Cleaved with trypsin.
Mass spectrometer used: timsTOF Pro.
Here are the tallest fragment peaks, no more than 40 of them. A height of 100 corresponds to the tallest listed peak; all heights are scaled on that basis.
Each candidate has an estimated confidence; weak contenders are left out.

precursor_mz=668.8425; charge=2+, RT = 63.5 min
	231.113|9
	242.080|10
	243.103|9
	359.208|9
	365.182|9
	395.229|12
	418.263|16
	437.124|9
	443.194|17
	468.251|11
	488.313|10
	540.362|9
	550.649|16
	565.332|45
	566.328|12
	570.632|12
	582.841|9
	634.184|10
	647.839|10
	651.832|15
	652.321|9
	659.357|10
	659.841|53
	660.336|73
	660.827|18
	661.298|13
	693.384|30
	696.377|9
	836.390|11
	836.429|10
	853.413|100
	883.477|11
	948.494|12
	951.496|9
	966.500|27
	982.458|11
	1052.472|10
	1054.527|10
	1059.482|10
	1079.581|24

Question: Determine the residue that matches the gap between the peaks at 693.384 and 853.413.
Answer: Spacing 160.029 -> cysteine (C) with carbamidomethylation, residue mass 160.031.

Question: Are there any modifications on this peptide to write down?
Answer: Yes. Reportable: carbamidomethylation on C5.

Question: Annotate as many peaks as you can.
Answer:
y4	418.263
y5	565.332
y6	693.384
y7	853.413
y8	966.500
y9	1079.581
y7-NH3	836.390
y8-H2O	948.494
b9-H2O	1059.482
prec-H2O^2	659.841
prec-NH3^2	660.336

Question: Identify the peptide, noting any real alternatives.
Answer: QELLC(cam)QFGTLK (99%)

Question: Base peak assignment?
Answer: Assignment for m/z 853.413: y7, i.e. the last 7 residues (CQFGTLK), charge 1+.

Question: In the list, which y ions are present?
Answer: y4, y5, y6, y7, y8 and y9.

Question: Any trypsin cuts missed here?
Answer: None were missed.